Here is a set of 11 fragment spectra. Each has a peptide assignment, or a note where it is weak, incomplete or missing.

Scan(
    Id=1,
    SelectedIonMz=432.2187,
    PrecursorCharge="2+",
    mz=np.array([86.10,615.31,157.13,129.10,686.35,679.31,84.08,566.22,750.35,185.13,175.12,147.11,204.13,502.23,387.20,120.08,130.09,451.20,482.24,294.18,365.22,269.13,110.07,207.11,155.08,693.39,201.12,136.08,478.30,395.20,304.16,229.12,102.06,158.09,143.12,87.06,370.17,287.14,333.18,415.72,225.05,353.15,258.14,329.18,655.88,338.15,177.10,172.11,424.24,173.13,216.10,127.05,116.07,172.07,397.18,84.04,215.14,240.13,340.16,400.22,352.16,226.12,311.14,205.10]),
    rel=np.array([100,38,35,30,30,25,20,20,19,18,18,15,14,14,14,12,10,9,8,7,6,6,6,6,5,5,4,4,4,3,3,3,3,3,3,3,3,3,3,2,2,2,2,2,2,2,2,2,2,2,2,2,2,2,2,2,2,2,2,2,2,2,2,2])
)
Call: LALDM(ox)ER - high
Order not fixed by the main ion series: none
Fragment matches:
m/z 84.04: immonium E-H2O
m/z 86.10: immonium L/I
m/z 102.06: immonium E
m/z 157.13: a2
m/z 158.09: y1-NH3
m/z 175.12: y1
m/z 185.13: b2
m/z 201.12: internal LD-CO
m/z 229.12: internal LD
m/z 287.14: y2-NH3
m/z 304.16: y2
m/z 340.16: y5++
m/z 387.20: y3-CH4SO
m/z 400.22: precursor-CH4SO++
m/z 451.20: y3
m/z 502.23: y4-CH4SO
m/z 566.22: y4
m/z 615.31: y5-CH4SO
m/z 679.31: y5
m/z 686.35: y6-CH4SO
m/z 750.35: y6

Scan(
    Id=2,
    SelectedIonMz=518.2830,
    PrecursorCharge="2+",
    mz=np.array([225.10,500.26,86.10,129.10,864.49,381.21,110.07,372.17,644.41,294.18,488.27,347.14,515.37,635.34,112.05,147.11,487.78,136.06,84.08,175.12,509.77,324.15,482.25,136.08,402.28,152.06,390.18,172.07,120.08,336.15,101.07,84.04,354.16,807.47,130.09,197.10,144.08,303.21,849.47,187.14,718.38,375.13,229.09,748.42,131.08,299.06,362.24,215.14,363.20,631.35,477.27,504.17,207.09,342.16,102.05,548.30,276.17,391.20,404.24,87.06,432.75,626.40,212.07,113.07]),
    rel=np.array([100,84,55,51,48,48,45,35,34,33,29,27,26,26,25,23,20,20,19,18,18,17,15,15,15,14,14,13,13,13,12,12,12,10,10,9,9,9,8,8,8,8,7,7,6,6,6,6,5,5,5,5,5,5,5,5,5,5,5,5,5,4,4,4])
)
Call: unidentified

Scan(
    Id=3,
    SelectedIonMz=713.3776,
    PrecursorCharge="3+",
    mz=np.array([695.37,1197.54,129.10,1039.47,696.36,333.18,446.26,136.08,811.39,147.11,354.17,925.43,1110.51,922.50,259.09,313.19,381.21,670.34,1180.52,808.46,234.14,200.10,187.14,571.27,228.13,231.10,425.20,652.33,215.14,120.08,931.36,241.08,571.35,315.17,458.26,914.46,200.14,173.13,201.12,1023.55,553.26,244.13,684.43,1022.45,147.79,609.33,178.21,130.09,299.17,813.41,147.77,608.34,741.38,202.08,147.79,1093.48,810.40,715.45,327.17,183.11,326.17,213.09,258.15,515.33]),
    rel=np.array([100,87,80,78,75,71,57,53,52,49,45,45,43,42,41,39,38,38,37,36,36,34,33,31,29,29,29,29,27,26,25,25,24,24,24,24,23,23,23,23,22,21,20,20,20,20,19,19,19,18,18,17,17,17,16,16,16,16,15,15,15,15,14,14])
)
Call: ITDKLINNDSTNISNLFSK at M+1 - fairly high
Order not fixed by the main ion series: I1-T2, D3-K4, N7-S10, N15-L16
Fragment matches:
m/z 120.08: immonium F
m/z 129.10: y1-H2O
m/z 130.09: y1-NH3
m/z 147.11: y1
m/z 187.14: a2
m/z 215.14: b2
m/z 234.14: y2
m/z 315.17: internal NIS
m/z 381.21: y3
m/z 458.26: b4
m/z 571.35: b5
m/z 608.34: y5
m/z 684.43: b6
m/z 695.37: y6
m/z 696.36: y6 13C
m/z 808.46: y7
m/z 813.41: b15-H2O++
m/z 922.50: y8
m/z 1023.55: y9

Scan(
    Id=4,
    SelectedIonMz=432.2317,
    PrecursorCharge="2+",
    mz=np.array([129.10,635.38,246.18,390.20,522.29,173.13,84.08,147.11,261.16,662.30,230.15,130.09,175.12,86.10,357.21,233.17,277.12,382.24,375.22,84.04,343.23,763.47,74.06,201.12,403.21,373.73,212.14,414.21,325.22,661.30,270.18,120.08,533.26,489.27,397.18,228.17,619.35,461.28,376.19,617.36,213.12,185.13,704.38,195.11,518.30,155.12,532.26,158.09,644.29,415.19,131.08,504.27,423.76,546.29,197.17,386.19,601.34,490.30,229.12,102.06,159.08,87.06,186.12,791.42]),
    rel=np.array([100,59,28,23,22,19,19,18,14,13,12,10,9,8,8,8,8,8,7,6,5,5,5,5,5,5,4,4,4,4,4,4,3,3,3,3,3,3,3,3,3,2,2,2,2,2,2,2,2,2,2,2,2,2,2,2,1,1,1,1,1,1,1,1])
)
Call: not identified

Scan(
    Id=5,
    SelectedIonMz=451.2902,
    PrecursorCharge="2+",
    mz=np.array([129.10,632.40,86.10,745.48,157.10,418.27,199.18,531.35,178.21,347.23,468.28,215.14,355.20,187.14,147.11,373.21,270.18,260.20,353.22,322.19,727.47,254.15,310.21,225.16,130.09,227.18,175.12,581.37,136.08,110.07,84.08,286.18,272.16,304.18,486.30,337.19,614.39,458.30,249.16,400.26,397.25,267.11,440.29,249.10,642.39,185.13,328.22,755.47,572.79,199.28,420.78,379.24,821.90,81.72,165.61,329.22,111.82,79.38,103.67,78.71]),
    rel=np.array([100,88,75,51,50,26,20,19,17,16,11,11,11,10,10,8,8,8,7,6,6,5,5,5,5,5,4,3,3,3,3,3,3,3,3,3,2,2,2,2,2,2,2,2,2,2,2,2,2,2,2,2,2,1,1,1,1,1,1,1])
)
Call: (ac)-ILTIASLK at M+1 - fairly high
Order not fixed by the main ion series: none
Fragment matches:
m/z 84.08: immonium K-NH3
m/z 86.10: immonium L/I
m/z 129.10: y1-H2O
m/z 130.09: y1-NH3
m/z 147.11: y1
m/z 185.13: internal IA
m/z 187.14: internal LT-CO
m/z 215.14: internal LT
m/z 254.15: internal IAS-H2O
m/z 260.20: y2
m/z 272.16: internal IAS
m/z 286.18: internal TIA
m/z 310.21: internal LTI-H2O
m/z 328.22: internal LTI
m/z 329.22: y3-H2O
m/z 347.23: y3
m/z 373.21: internal TIAS
m/z 400.26: y4-H2O
m/z 418.27: y4
m/z 531.35: y5
m/z 614.39: y6-H2O
m/z 632.40: y6
m/z 727.47: y7-H2O
m/z 745.48: y7

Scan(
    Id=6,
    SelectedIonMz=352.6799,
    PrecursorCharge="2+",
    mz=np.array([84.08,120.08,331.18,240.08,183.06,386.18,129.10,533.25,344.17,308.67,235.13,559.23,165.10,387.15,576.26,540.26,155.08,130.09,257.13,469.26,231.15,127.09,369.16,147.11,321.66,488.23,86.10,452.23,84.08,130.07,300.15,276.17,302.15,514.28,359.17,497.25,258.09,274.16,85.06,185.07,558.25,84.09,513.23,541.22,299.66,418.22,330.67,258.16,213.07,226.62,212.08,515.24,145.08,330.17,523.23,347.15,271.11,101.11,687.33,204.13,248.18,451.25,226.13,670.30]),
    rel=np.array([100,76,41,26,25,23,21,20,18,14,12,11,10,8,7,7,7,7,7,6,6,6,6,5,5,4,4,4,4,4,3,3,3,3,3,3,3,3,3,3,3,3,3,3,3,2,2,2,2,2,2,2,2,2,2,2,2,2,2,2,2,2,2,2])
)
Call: unassigned

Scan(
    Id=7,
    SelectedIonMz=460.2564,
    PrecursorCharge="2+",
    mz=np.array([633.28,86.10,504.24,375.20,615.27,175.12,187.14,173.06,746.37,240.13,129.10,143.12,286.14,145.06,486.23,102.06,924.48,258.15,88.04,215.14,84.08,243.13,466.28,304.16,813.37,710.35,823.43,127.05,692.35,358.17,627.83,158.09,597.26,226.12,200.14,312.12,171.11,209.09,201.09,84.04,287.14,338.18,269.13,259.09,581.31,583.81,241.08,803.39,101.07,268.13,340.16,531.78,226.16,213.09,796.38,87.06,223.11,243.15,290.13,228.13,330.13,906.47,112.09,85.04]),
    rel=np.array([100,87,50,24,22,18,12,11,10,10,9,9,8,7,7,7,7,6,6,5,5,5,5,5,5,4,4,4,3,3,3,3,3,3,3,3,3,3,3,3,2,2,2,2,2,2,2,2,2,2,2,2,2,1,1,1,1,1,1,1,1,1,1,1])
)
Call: no confident match

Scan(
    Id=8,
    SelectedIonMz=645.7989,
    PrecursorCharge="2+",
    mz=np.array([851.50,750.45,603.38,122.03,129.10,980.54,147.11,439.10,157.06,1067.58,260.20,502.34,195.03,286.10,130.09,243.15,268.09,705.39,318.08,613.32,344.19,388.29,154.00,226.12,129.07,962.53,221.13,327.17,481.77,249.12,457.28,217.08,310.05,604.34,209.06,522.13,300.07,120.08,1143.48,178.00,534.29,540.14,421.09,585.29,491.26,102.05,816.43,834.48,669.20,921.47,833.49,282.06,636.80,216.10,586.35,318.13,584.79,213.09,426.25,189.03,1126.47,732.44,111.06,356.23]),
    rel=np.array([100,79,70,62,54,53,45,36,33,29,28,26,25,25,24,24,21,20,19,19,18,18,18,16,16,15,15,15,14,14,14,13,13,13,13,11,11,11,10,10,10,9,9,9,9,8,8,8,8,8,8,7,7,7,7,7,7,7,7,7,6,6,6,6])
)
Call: unidentified

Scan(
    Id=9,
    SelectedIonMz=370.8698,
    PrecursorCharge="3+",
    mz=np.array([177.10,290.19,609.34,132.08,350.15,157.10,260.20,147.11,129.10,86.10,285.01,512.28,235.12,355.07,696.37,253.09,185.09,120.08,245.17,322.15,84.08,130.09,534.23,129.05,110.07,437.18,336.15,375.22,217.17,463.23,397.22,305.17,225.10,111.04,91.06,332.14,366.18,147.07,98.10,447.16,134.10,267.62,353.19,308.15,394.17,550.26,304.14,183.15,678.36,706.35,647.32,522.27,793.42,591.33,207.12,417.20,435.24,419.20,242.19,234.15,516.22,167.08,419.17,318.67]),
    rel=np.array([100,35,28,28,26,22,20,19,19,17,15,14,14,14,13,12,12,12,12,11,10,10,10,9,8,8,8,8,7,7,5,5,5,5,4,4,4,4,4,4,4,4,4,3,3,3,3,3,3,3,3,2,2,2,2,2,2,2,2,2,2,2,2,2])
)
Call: (ac)-FKPSKNGYK - high
Order not fixed by the main ion series: F1-K2, K5-Y8
Fragment matches:
m/z 84.08: immonium K-NH3
m/z 120.08: immonium F
m/z 129.10: y1-H2O
m/z 130.09: y1-NH3
m/z 147.11: y1
m/z 290.19: a2
m/z 305.17: y5++
m/z 397.22: y7++
m/z 463.23: y4-H2O
m/z 609.34: y5
m/z 647.32: internal PSKNGY
m/z 678.36: y6-H2O
m/z 696.37: y6
m/z 793.42: y7

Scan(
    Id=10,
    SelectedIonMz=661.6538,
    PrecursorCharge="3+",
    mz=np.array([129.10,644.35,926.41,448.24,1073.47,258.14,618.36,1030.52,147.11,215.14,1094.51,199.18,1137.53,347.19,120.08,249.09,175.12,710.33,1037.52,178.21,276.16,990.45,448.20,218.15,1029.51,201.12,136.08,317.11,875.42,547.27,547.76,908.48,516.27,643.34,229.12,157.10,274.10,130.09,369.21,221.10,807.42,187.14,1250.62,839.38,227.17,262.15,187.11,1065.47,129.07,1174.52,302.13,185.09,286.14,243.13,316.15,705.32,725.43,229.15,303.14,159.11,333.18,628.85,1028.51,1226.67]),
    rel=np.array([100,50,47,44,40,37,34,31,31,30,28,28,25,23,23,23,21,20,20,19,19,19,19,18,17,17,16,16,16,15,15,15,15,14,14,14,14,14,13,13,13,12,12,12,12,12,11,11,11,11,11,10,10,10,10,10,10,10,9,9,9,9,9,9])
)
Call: IIDRYM(ox)TFSEYVDDAK at M+1 - fairly high
Order not fixed by the main ion series: D3-M6
Fragment matches:
m/z 120.08: immonium F
m/z 129.10: y1-H2O
m/z 130.09: y1-NH3
m/z 136.08: immonium Y
m/z 147.11: y1
m/z 199.18: a2
m/z 201.12: y2-NH3
m/z 218.15: y2
m/z 227.17: b2
m/z 316.15: y3-NH3
m/z 333.18: y3
m/z 448.20: y4
m/z 547.27: y5
m/z 710.33: y6
m/z 839.38: y7
m/z 926.41: y8
m/z 1073.47: y9
m/z 1174.52: y10

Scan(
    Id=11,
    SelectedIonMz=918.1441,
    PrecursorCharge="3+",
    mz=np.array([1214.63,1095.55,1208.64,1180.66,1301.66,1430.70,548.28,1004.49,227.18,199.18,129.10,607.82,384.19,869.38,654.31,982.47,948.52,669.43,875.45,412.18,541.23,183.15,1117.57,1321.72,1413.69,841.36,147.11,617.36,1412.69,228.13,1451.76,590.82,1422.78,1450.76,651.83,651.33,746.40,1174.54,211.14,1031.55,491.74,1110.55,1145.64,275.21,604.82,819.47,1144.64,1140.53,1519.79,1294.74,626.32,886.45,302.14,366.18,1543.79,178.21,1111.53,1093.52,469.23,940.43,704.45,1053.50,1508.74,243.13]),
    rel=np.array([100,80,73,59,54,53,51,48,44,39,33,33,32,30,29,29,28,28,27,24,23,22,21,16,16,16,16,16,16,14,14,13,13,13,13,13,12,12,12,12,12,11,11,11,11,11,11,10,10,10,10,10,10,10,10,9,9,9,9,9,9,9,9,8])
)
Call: ILLQVHDEM(ox)LIESPIEEENEVKK at M+1 - high
Order not fixed by the main ion series: L3-H6, N19-V21
Fragment matches:
m/z 129.10: y1-H2O
m/z 147.11: y1
m/z 183.15: internal PI-CO
m/z 199.18: a2
m/z 211.14: internal PI
m/z 227.18: b2
m/z 228.13: internal QV
m/z 243.13: internal IE
m/z 275.21: y2
m/z 469.23: internal PIEE
m/z 548.28: b9++
m/z 604.82: b10++
m/z 607.82: y10++
m/z 617.36: y5
m/z 651.33: y11++
m/z 651.83: y11++ 13C
m/z 704.45: b6
m/z 746.40: y6
m/z 819.47: b7
m/z 875.45: y7
m/z 948.52: b8
m/z 1004.49: y8
m/z 1031.55: b9-CH4SO
m/z 1095.55: b9
m/z 1117.57: y9
m/z 1144.64: b10-CH4SO
m/z 1145.64: b10-CH4SO 13C
m/z 1180.66: a10
m/z 1208.64: b10
m/z 1214.63: y10
m/z 1301.66: y11
m/z 1321.72: b11
m/z 1412.69: y12-H2O
m/z 1413.69: y12-H2O 13C
m/z 1422.78: a12
m/z 1430.70: y12
m/z 1450.76: b12
m/z 1451.76: b12 13C
m/z 1519.79: b13-H2O
m/z 1543.79: y13

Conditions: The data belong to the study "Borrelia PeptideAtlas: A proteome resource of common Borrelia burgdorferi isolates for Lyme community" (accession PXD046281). Organism(s): Borreliella burgdorferi. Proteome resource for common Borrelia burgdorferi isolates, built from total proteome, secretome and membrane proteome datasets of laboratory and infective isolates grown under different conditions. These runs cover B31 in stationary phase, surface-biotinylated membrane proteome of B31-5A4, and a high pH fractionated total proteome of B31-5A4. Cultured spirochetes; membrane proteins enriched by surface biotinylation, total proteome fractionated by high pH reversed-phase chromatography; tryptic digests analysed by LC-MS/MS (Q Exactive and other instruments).